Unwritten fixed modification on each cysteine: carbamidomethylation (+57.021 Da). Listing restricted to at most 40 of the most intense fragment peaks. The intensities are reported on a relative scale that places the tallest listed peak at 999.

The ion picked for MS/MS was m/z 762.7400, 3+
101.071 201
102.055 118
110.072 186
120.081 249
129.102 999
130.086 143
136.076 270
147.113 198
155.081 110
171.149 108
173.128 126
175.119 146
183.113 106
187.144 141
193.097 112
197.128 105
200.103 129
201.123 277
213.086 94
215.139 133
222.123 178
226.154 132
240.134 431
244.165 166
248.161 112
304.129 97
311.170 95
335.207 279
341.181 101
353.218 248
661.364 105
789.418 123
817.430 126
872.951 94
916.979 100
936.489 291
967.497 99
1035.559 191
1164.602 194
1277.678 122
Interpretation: [Gln->pyro-Glu]-QKLTAQVEQLEVFQREQTK, 99%
Modifications: cyclisation to pyroglutamate on the N-terminus; Monoisotopic mass: 2285.2016 Da; Precursor mass error: -1.5 ppm; Explained intensity: 71%; Organism: Homo sapiens; Residues the ladder does not order: Q1-K2, A5-Q6, V7-Q9, R15-Q17
Peak identities: 101.071 is immonium Q; 102.055 is immonium E; 120.081 is immonium F; 129.102 is y1-H2O; 130.086 is y1-NH3; 147.113 is y1; 187.144 is internal LT-CO; 197.128 is internal LT-H2O; 200.103 is internal AQ; 215.139 is internal LT; 222.123 is b2-H2O; 240.134 is b2; 248.161 is y2; 335.207 is b3-H2O; 353.218 is b3; 661.364 is y5; 789.418 is y6; 817.430 is y13++; 872.951 is y14-NH3++; 916.979 is y15++; 936.489 is y7; 967.497 is y16++; 1035.559 is y8; 1164.602 is y9; 1277.678 is y10

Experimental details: The sample was taken from Homo sapiens. Recorded for this sample: material: peripheral blood mononuclear cells; treatment: inflammatory stimulation; extract: nuclear proteins; method: Q Exactive LC-MS/MS. Protein digestion was performed with trypsin. The technique used to fragment the peptides was HCD.